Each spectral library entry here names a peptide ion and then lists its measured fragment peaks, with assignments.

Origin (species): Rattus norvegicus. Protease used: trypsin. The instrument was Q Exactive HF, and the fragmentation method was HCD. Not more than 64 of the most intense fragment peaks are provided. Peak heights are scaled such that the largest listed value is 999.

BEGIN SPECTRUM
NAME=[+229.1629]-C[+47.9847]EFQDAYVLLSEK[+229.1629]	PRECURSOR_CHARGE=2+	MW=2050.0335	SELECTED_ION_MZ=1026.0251
# mz,I(rel),Ion
107.967,32,
120.081,20,imm(F)
212.102,22,
216.609,208,
230.170,244,cleaved tag
273.181,29,
273.213,416,
299.192,20,
304.298,45,
376.222,23,int. YVL
376.276,333,y1
380.161,32,
381.164,567,b1
427.229,21,
428.235,625,
482.214,94,a2
505.319,197,y2
509.204,48,
510.207,999,b2
511.204,101,
574.338,23,y3-H2O
592.351,693,y3
611.271,28,
629.282,491,a3
629.402,20,
656.283,40,
657.277,309,b3
674.304,235,
692.363,42,
705.437,502,y4
767.325,45,b4-H2O
771.883,22,
784.340,25,
785.182,28,
785.335,427,b4
800.514,31,y5-H2O
818.521,662,y5
882.355,67,b5-H2O
883.340,79,b5-NH3
899.379,19,
900.363,444,b5
902.352,19,
917.588,456,y6
953.385,41,b6-H2O
954.375,42,b6-NH3
971.399,281,b6
985.038,44,
1008.497,20,
1080.651,330,y7
1088.473,31,
1106.466,22,a7
1134.455,61,b7
1151.693,271,y8
1233.525,32,b8
1248.700,33,y9-H2O
1266.716,398,y9
1376.751,38,
1377.735,49,
1378.755,28,
1394.771,192,y10
1472.676,23,
1541.844,156,y11
1670.868,60,
1881.589,24,
END SPECTRUM
Estimated probability: 0.90

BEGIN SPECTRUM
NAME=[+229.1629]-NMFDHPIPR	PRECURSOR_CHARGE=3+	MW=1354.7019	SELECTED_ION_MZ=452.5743
# mz,I(rel),Ion
101.071,52,
102.056,276,
104.053,150,imm(M)
110.072,999,imm(H)
112.087,72,imm(R-NH3)
120.081,87,imm(F)
136.076,93,
175.119,294,y1
183.150,68,
211.145,42,
217.397,231,
230.171,765,cleaved tag
241.658,49,y4 2+
248.181,201,
255.145,110,y2-NH3
272.172,240,y2
301.691,61,
315.261,62,
319.176,56,
321.692,46,
330.271,50,
343.254,134,
344.214,45,b1
376.276,332,
386.260,139,
393.724,406,
416.234,170,
426.293,51,
427.204,66,
444.306,136,
445.296,49,
458.284,133,
463.309,332,
472.297,240,
473.289,59,
475.254,84,b2
482.310,437,y4
497.804,95,
501.266,56,
505.319,226,
525.290,252,
534.345,261,
540.296,53,
542.312,48,
573.308,546,
579.296,161,
590.368,75,
598.831,42,
599.332,51,
600.337,74,
600.816,51,
601.317,95,
601.818,114,
619.360,43,
637.343,280,
638.363,123,
642.378,52,
680.344,87,
701.409,150,
704.352,209,
708.340,439,
713.425,48,
737.351,333,b4
821.430,54,
END SPECTRUM
Estimated probability: 0.99

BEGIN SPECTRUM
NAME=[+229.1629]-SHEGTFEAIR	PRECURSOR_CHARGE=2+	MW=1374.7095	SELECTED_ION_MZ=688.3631
# mz,I(rel),Ion
110.072,318,imm(H)
116.071,69,
136.075,89,
155.126,70,
157.133,133,
158.092,115,y1-NH3
159.133,59,
173.150,69,
175.119,999,y1
175.156,103,
176.159,109,
185.092,68,
188.160,60,
230.171,917,cleaved tag
248.182,212,
271.177,91,y2-NH3
288.202,58,y2
289.207,120,a1
304.286,69,
317.203,361,b1
342.214,63,y3-NH3
359.241,323,y3
362.188,67,b5-H2O 2+
367.230,101,
376.275,160,
394.742,71,
426.266,119,a2
444.727,58,b6 2+
454.263,214,b2
456.208,67,
472.765,73,
509.246,411,b7 2+
530.276,106,
535.760,67,b8-H2O 2+
544.765,419,b8 2+
557.257,63,
575.270,110,
583.305,272,b3
587.313,80,
601.331,181,
652.339,60,
655.849,355,
660.364,241,
666.351,183,
670.347,327,
671.341,60,
678.880,59,
679.355,388,prec-H2O 2+
741.371,116,b5
793.425,330,y7
888.435,71,b6
922.468,178,y8
952.459,67,
1017.486,277,b7
1059.524,282,y9
1088.526,277,b8
1146.559,199,
1173.602,58,
1200.574,68,
1201.597,205,b9
1203.567,69,
1217.590,226,
1218.594,654,
1219.597,658,
END SPECTRUM
Estimated probability: 0.99

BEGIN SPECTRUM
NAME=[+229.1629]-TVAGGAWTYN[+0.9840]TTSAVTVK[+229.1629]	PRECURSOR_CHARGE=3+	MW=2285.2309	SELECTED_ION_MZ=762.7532
# mz,I(rel),Ion
102.056,46,
104.053,161,
110.072,94,
136.076,388,imm(Y)
159.092,277,imm(W)
171.077,85,
185.092,79,
213.087,82,
217.082,88,int. N[+0.9840]T
230.171,274,cleaved tag
237.124,59,int. TY-CO
248.181,97,
259.092,49,
265.117,61,int. TY
279.098,75,int. YN[+0.9840]
343.256,74,
362.135,92,int. TYN[+0.9840]-H2O
376.276,973,y1
380.146,202,int. TYN[+0.9840]
430.289,73,b2
436.744,75,
463.180,45,
473.334,53,a3
475.345,478,y2
478.264,120,
487.269,205,
501.324,101,b3
557.325,60,
558.332,62,
559.797,145,
576.393,999,y3
588.360,67,
615.368,130,b5
634.379,201,
650.337,49,
658.378,154,
675.464,631,y4
676.839,187,
686.405,568,b6
709.352,62,
718.356,146,
735.426,277,
742.042,82,
743.862,54,
745.397,71,
746.501,289,y5
752.874,49,
753.376,67,
826.463,104,
833.533,297,y6
844.485,142,a7
870.456,101,
871.458,112,
872.482,519,b7
934.581,110,y7
955.522,140,b8-H2O
973.533,389,b8
1001.499,64,
1002.493,88,
1003.497,105,
1035.641,49,
1136.596,110,b9
1150.660,60,y9
1251.624,143,b10
END SPECTRUM
Estimated probability: 0.99